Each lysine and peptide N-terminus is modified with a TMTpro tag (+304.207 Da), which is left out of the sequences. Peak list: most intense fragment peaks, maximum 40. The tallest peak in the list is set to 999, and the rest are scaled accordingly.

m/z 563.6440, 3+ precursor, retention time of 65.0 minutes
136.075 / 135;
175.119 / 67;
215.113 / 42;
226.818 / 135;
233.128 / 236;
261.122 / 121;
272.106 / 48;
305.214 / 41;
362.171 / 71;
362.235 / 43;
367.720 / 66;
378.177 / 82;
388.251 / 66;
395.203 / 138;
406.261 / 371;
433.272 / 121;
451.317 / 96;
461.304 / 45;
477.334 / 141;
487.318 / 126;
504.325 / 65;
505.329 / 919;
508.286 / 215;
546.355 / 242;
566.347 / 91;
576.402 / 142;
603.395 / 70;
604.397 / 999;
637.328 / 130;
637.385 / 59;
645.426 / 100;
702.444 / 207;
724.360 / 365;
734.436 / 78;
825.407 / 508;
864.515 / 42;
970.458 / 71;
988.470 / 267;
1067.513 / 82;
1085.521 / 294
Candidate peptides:
#1 TVVPYTSEIYGR (0.99)
Modifications: only the fixed ones | Molecular formula: C71[13C]7H122N16[15N]2O23 | Theoretical neutral mass: 1687.9106 Da | Precursor error: -0.2 ppm | Explained intensity: 79% | Bonds covered: 10 of 11 | Precursor neutral mass: 1687.910 Da | Stretches of unproven order: Y10-G11
Explained peaks: 175.119 y1, 395.203 y3, 508.286 y4, 637.328 y5, 724.360 y6, 825.407 y7, 988.470 y8, 1085.521 y9, 406.261 b1, 505.329 b2, 604.397 b3, 864.515 b5, 215.113 y2-17, 378.177 y3-17, 970.458 y8-18, 1067.513 y9-18, 487.318 b2-18, 477.334 a2, 576.402 a3, 233.128 internal PY-28, 261.122 internal PY, 362.171 internal PYT, 136.075 immonium Y, 305.214 whole tag

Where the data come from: Digested with trypsin. Acquisition instrument: Orbitrap Fusion Lumos.